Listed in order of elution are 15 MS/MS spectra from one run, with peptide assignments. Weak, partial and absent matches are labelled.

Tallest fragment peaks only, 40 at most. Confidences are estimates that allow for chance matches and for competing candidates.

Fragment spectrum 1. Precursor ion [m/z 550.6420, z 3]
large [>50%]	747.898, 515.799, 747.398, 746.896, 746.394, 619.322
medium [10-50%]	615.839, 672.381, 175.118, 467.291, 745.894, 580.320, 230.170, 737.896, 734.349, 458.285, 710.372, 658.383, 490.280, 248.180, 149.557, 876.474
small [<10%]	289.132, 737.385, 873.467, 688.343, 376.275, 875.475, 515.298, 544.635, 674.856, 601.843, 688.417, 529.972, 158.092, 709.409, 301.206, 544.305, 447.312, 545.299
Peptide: [+229.1629]-AQK[+229.1629]EN[+0.9840]EAIMR at M+1
Posterior probability: 0.90
Annotated peaks: 158.092 y1-NH3; 175.118 y1; 230.170 cleaved tag; 289.132 y2-NH3; 301.206 b1; 458.285 b4(2+); 490.280 y4; 515.799 b5(2+); 544.305 p-H2O(3+); 544.635 p-NH3(3+); 580.320 b6(2+); 615.839 b7(2+); 619.322 y5; 672.381 b8(2+); 674.856 y9(2+); 734.349 y6; 737.896 b9(2+)

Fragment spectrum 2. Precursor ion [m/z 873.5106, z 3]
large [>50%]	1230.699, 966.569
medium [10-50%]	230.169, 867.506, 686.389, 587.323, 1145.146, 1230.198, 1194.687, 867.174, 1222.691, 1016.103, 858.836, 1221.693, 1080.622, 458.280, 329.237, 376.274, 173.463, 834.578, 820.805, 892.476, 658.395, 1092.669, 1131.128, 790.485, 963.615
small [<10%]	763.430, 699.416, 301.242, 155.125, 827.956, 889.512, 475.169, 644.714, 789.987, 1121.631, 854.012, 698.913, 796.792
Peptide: [+229.1629]-VEEVPQQK[+229.1629]EEETK[+229.1629]K[+229.1629] at M+1
Posterior probability: 0.99
Annotated peaks: 230.169 cleaved tag; 301.242 a1; 329.237 b1; 376.274 y1; 458.280 b2; 587.323 b3; 658.395 a4; 686.389 b4; 698.913 b8(2+); 699.416 b8(2+) iso1; 763.430 b9(2+); 789.987 y7(2+); 790.485 y7(2+) iso1; 827.956 b10(2+); 834.578 y3; 854.012 y8(2+); 867.174 p-H2O(3+); 867.506 p-NH3(3+); 892.476 b11(2+); 963.615 y4; 966.569 y10(2+); 1016.103 y11(2+); 1080.622 y12(2+); 1092.669 y5; 1121.631 b13(2+); 1145.146 y13(2+); 1221.693 y6; 1222.691 y6 iso1

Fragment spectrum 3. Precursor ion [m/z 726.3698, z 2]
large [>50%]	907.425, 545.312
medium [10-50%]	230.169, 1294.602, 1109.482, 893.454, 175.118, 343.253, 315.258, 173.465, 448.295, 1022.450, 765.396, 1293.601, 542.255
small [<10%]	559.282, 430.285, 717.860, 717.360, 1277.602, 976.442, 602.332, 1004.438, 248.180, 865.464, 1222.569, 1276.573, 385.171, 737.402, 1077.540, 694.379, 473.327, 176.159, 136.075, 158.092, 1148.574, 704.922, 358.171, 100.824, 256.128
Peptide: [+229.1629]-ISN[+0.9840]GYQPSAER
Posterior probability: 0.99
Error: -0.3 ppm
Annotated peaks: 136.075 immonium Y; 158.092 y1-NH3; 175.118 y1; 230.169 cleaved tag; 256.128 internal PSA; 315.258 a1; 343.253 b1; 358.171 y3-NH3; 385.171 internal PSAE; 430.285 b2; 542.255 y5-NH3; 545.312 b3; 559.282 y5; 602.332 b4; 717.360 p-H2O(2+); 717.860 p-NH3(2+); 737.402 a5; 765.396 b5; 865.464 a6; 893.454 b6; 907.425 y8; 1004.438 y9-H2O; 1022.450 y9; 1077.540 b8; 1109.482 y10; 1148.574 b9

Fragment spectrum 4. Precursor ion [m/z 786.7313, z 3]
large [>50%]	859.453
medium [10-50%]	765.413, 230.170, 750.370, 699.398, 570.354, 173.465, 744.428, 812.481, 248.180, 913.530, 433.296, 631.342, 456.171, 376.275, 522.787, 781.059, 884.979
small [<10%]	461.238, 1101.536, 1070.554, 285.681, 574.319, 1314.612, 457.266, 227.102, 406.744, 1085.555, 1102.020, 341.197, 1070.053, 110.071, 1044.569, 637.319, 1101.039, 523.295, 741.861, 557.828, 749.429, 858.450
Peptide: [+229.1629]-AC[+57.0215]LGLDPENDMTLEH[+57.0215]K[+229.1629]
Posterior probability: 0.90
Error: -1.7 ppm
Annotated peaks: 110.071 immonium H; 227.102 internal PE; 230.170 cleaved tag; 285.681 y2(2+); 341.197 y3-H2O(2+); 376.275 y1; 406.744 y4(2+); 456.171 internal DPEN; 457.266 y5(2+); 461.238 b2; 522.787 y6(2+); 570.354 y2; 574.319 b3; 631.342 b4; 637.319 y8(2+); 699.398 y3; 741.861 y10-NH3(2+); 744.428 b5; 750.370 y10(2+); 781.059 p-NH3(3+); 812.481 y4; 859.453 b6; 913.530 y5; 1044.569 y6; 1085.555 b8; 1314.612 b10

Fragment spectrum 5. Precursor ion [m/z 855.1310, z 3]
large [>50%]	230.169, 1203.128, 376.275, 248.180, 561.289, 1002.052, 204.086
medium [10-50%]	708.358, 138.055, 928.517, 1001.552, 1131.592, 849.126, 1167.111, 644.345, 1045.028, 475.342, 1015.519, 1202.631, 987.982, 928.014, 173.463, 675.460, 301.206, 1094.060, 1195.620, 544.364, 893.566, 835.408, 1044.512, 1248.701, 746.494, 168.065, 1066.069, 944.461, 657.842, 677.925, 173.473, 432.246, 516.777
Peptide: [+229.1629]-AMEFPARPGQPEEFASLVK[+229.1629] at M+1
Posterior probability: 0.99
Annotated peaks: 230.169 cleaved tag; 301.206 b1; 376.275 y1; 432.246 b2; 475.342 y2; 516.777 b7(2+); 561.289 b3; 657.842 b10(2+); 675.460 y4; 708.358 b4; 746.494 y5; 835.408 b13(2+); 849.126 p-NH3(3+); 893.566 y6; 928.014 y15(2+); 928.517 y15(2+) iso1; 944.461 b15(2+); 987.982 b16(2+); 1001.552 y16(2+); 1002.052 y16(2+) iso1; 1015.519 b7-NH3; 1044.512 b17(2+); 1066.069 y17(2+); 1094.060 b18(2+); 1131.592 y18(2+); 1248.701 y9

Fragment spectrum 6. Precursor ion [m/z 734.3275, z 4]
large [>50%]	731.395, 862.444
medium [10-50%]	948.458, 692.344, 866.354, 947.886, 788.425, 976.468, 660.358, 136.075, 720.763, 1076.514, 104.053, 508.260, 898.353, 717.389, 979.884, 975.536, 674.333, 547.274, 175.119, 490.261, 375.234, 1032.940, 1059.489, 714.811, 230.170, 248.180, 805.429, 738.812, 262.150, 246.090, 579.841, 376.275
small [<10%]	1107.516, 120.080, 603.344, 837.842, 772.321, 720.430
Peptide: [+229.1629]-YDPSIGIYGM[+15.9949]DFYC[+57.0215]C[+57.0215]MTRPGER at M+1
Posterior probability: 0.85
Could also be: [+229.1629]-YDPSIGIYGMDFYC[+57.0215]C[+57.0215]M[+15.9949]TRPGER at M+1 - 0.05
Positional isomers that this scan does not fully resolve.
Annotated peaks, assuming the first: 104.053 immonium M; 120.080 immonium F; 136.075 immonium Y; 175.119 y1; 230.170 cleaved tag; 508.260 b2; 674.333 b4-H2O; 692.344 b4; 738.812 y11(2+); 805.429 b5; 862.444 b6; 866.354 y14-CH4SO(2+); 898.353 y14(2+); 947.886 y15-CH4SO(2+); 975.536 b7; 979.884 y15(2+)

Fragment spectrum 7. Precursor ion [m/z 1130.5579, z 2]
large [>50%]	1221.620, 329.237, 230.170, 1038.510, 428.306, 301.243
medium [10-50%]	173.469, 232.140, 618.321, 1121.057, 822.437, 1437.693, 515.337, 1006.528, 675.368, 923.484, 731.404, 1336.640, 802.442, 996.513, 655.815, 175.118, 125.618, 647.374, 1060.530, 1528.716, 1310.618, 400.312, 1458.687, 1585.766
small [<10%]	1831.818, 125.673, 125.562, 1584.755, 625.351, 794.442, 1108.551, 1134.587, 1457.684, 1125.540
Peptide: [+229.1629]-VVSC[+57.0215]FTDSQGFAIGSIEGR at M+1
Posterior probability: 0.90
Annotated peaks: 175.118 y1; 230.170 cleaved tag; 232.140 y2; 301.243 a1; 329.237 b1; 400.312 a2; 428.306 b2; 515.337 b3; 618.321 y6; 647.374 a4; 675.368 b4; 731.404 y7; 794.442 a5; 802.442 y8; 822.437 b5; 923.484 b6; 1006.528 y10; 1038.510 b7; 1121.057 p-H2O(2+); 1125.540 b8; 1134.587 y11; 1221.620 y12; 1310.618 b10; 1336.640 y13; 1437.693 y14; 1457.684 b11; 1458.687 b11 iso1; 1528.716 b12; 1584.755 y15; 1585.766 y15 iso1; 1831.818 y17

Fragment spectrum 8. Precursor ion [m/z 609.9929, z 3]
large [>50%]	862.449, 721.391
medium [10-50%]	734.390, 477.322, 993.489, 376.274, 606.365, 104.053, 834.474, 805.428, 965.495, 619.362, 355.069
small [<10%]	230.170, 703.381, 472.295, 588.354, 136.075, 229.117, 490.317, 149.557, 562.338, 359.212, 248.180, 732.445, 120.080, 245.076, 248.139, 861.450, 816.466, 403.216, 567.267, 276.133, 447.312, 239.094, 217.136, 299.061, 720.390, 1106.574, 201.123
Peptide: [+229.1629]-ELFDAGMLDETK[+229.1629] at M+1
Posterior probability: 0.99
Annotated peaks: 104.053 immonium M; 120.080 immonium F; 201.123 internal LD-CO; 229.117 internal LD; 230.170 cleaved tag; 245.076 internal DE; 359.212 b1; 376.274 y1; 472.295 b2; 477.322 y2; 588.354 y3-H2O; 606.365 y3; 619.362 b3; 703.381 y4-H2O; 721.391 y4; 734.390 b4; 805.428 b5; 816.466 y5-H2O; 834.474 y5; 862.449 b6; 965.495 a7; 993.489 b7; 1106.574 b8

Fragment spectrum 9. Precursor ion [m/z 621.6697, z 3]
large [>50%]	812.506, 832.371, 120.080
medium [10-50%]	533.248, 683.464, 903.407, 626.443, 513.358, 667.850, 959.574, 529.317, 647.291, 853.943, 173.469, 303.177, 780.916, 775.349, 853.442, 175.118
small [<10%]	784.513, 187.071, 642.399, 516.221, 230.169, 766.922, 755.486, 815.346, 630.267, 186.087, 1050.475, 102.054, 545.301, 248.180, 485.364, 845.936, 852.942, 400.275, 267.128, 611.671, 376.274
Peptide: [+229.1629]-LGILGEFAGGANPTC[+57.0215]R at M+1
Posterior probability: 0.90
Annotated peaks: 102.054 immonium E; 120.080 immonium F; 175.118 y1; 186.087 internal AN; 187.071 internal GE; 230.169 cleaved tag; 267.128 y4(2+); 400.275 b2; 485.364 a3; 513.358 b3; 516.221 y4-NH3; 533.248 y4; 626.443 b4; 630.267 y5-NH3; 647.291 y5; 683.464 b5; 775.349 y7; 784.513 a6; 812.506 b6; 815.346 y8-NH3; 832.371 y8; 903.407 y9; 959.574 b7; 1050.475 y10

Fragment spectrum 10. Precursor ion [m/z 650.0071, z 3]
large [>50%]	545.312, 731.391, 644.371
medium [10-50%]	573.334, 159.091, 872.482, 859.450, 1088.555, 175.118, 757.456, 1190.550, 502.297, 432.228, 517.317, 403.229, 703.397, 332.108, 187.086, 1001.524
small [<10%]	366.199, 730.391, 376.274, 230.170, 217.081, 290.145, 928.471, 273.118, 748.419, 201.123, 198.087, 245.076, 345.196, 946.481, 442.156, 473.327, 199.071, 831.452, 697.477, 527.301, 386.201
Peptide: [+229.1629]-DSLWQSEDLAAVIDR at M+1
Posterior probability: 0.99
Annotated peaks: 159.091 immonium W; 175.118 y1; 199.071 internal SE-H2O; 201.123 internal SL; 217.081 internal SE; 230.170 cleaved tag; 245.076 internal ED; 273.118 y2-NH3; 290.145 y2; 332.108 internal SED; 345.196 b1; 386.201 y3-NH3; 403.229 y3; 432.228 b2; 502.297 y4; 517.317 a3; 527.301 b3-H2O; 545.312 b3; 573.334 y5; 644.371 y6; 703.397 a4; 731.391 b4; 757.456 y7; 831.452 a5; 859.450 b5; 872.482 y8; 928.471 b6-H2O; 946.481 b6; 1001.524 y9; 1088.555 y10; 1190.550 b8

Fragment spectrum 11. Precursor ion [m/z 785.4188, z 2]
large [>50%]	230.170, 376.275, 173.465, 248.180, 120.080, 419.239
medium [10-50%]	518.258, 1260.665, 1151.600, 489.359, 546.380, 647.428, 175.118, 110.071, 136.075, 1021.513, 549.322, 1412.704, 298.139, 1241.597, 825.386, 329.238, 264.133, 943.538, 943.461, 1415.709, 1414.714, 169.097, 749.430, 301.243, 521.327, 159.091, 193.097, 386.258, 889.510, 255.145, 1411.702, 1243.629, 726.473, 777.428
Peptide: [+229.1629]-VGYPLEFDFPR at M+1
Posterior probability: 0.99
Annotated peaks: 120.080 immonium F; 136.075 immonium Y; 175.118 y1; 230.170 cleaved tag; 255.145 y2-NH3; 301.243 a1; 329.238 b1; 386.258 b2; 419.239 y3; 521.327 a3; 549.322 b3

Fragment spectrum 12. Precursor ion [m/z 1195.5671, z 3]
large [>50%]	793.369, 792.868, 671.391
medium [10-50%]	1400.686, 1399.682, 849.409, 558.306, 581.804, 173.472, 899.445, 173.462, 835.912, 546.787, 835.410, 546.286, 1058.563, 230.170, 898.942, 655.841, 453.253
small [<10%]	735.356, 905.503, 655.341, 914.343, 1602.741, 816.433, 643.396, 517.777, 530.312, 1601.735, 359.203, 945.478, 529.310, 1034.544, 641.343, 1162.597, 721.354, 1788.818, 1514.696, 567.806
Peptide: [+229.1629]-AQEIPHEGAFC[+57.0215]DLVWSDPEDIETWAVSPR at M+1
Posterior probability: 0.99
Annotated peaks: 230.170 cleaved tag; 359.203 y3; 453.253 b6(2+); 517.777 b7(2+); 529.310 y5; 530.312 a3; 546.286 b8(2+); 546.787 b8(2+) iso1; 558.306 b3; 581.804 b9(2+); 643.396 a4; 655.341 b10(2+); 655.841 b10(2+) iso1; 671.391 b4; 735.356 b11(2+); 792.868 b12(2+); 793.369 b12(2+) iso1; 816.433 y7; 849.409 b13(2+); 898.942 b14(2+); 899.445 b14(2+) iso1; 905.503 b6; 945.478 y8; 1034.544 b7; 1058.563 y9; 1162.597 b9; 1399.682 y12; 1400.686 y12 iso1; 1514.696 y13; 1601.735 y14; 1602.741 y14 iso1

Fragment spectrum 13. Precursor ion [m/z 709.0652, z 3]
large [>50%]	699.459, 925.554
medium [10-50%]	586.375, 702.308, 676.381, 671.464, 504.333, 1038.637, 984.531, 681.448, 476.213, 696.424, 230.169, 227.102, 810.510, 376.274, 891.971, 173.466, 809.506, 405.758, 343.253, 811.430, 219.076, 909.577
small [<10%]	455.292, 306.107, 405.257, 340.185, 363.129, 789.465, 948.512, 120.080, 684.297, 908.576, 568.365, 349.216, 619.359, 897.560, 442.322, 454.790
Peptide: unidentified

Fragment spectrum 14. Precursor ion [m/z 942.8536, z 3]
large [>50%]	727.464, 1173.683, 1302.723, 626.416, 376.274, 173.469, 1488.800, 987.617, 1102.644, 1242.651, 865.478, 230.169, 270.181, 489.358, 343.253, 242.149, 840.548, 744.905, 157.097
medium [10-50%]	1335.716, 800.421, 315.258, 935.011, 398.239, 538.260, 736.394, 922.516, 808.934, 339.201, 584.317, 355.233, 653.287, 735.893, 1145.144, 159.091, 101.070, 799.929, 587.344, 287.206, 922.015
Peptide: [+229.1629]-LPLQIFEVADVVFK[+229.1629]DDSFER at M+1
Posterior probability: 0.55
Annotated peaks: 101.070 immonium Q; 230.169 cleaved tag; 315.258 a1; 343.253 b1; 538.260 y4; 653.287 y5; 735.893 y10(2+); 736.394 y10(2+) iso1

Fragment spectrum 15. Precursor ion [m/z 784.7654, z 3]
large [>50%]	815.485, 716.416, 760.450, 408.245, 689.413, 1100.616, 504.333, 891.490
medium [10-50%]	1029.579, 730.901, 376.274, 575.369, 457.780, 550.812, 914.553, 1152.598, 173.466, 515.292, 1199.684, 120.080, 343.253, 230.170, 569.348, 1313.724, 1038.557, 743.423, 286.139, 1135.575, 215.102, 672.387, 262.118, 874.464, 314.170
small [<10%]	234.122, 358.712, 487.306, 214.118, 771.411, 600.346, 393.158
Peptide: [+229.1629]-LPEFVVDAVNFMANAQK[+229.1629] at M+1
Posterior probability: 0.99
Annotated peaks: 120.080 immonium F; 214.118 internal VN; 215.102 internal VD; 230.170 cleaved tag; 234.122 internal NF-CO; 262.118 internal NF; 286.139 internal VDA; 314.170 internal VVD; 343.253 b1; 376.274 y1; 393.158 internal NFM; 487.306 y2-NH3; 504.333 y2; 569.348 b3; 575.369 y3; 672.387 y4-NH3; 689.413 y4; 716.416 b4; 743.423 y5-NH3; 760.450 y5; 815.485 b5; 874.464 y6-NH3; 891.490 y6; 914.553 b6; 1029.579 b7; 1038.557 y7; 1100.616 b8; 1135.575 y8-NH3; 1152.598 y8; 1199.684 b9; 1313.724 b10

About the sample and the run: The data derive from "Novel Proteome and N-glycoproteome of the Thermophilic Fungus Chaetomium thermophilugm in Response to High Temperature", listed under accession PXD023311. The origin of the sample is Thermochaetoides thermophila. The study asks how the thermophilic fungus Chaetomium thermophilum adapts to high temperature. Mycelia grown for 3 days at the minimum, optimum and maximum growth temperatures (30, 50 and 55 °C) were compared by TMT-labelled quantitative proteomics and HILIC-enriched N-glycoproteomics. The sample: strain: CGMCC 3.17990; material: mycelium; medium: CCM medium; time: 3 days growth; temperature: 30, 50 and 55 °C mixed in one TMT set; fraction: 8. Digested with trypsin. MS2 spectra: HCD, acquired on Q Exactive Plus.